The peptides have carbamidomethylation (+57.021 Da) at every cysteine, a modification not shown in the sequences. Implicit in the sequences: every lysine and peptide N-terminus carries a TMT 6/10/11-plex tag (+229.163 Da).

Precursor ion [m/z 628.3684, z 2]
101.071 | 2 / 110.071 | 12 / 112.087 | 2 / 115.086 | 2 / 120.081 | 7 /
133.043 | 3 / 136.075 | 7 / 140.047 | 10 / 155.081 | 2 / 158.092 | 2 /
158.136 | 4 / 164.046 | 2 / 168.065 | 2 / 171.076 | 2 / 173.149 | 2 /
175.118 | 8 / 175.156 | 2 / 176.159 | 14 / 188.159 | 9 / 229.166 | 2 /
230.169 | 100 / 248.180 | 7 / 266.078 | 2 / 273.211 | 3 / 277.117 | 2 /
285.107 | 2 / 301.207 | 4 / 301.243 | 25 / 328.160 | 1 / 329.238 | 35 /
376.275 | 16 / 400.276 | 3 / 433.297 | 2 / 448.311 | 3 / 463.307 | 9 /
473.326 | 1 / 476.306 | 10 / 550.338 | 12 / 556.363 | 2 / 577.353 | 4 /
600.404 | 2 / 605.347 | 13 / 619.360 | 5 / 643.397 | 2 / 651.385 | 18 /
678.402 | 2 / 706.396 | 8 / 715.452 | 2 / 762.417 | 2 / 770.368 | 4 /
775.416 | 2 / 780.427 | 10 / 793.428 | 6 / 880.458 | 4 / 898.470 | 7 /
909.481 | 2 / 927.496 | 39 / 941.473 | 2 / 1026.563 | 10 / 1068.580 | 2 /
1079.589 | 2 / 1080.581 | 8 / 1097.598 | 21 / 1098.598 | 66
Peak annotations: F immonium 120.081; cleaved tag 230.169; a1 301.243; b1 329.238; y1 376.275; a2 448.311; y2 463.307; b2 476.306; y3 550.338; a3 577.353; b3 605.347; prec-H2O 2+ 619.360; y4 651.385; a4 678.402; b4 706.396; y5-H2O 762.417; b5-H2O 775.416; y5 780.427; b5 793.428; b6 880.458; y6-H2O 909.481; y6 927.496
Assignment: VFETSSK
Chance of being right: 99%
Alternatives: none in contention
Modifications: only the fixed ones; Error: -0.2 ppm; Share of listed intensity explained: 58%; Cleavages seen: 6 of 6; Protein: Ras-related protein Rab-24 (NEMVEDRAFT_v1g234148, A7RLB7); Location: 150-156; Organism: Nematostella vectensis

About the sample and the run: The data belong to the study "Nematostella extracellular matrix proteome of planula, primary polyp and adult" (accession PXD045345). Species of origin: Nematostella vectensis. Experimental condition: material: decellularized mesoglea (extracellular matrix). Enzyme used for proteolysis: trypsin. The experiment used Q Exactive as its mass spectrometer.